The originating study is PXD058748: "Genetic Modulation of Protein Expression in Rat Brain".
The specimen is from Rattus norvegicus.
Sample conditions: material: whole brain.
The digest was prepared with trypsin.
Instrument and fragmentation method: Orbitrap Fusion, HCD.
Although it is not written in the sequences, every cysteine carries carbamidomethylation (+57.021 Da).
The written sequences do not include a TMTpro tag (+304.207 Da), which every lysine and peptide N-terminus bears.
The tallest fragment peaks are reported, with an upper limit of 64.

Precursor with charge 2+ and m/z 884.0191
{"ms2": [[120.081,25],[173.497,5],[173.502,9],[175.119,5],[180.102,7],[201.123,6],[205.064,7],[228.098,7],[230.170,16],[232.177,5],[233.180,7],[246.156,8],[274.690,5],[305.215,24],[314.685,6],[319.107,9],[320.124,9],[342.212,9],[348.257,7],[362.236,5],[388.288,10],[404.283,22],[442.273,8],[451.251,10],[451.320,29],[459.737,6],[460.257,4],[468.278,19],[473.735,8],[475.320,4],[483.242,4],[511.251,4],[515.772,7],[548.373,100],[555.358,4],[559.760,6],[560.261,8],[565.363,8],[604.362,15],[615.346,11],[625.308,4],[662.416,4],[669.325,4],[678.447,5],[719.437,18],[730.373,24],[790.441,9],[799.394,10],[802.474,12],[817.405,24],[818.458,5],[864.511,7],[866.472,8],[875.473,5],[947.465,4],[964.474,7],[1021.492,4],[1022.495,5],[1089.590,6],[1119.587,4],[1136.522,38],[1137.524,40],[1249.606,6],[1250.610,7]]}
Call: GLEWIGEINK
Confidence: 0.90
PTMs: only the fixed ones
Chemical formula: C69[13C]14H133N15[15N]4O22
Cleavages seen: 8 of 9
Annotated peaks:
* 451.32 = y1
* 305.22 = whole tag
* 604.36 = b3
* 790.44 = b4
* 565.36 = y2
* 864.51 = y5
* 1089.59 = b7
* 678.45 = y3
* 362.24 = b1
* 475.32 = b2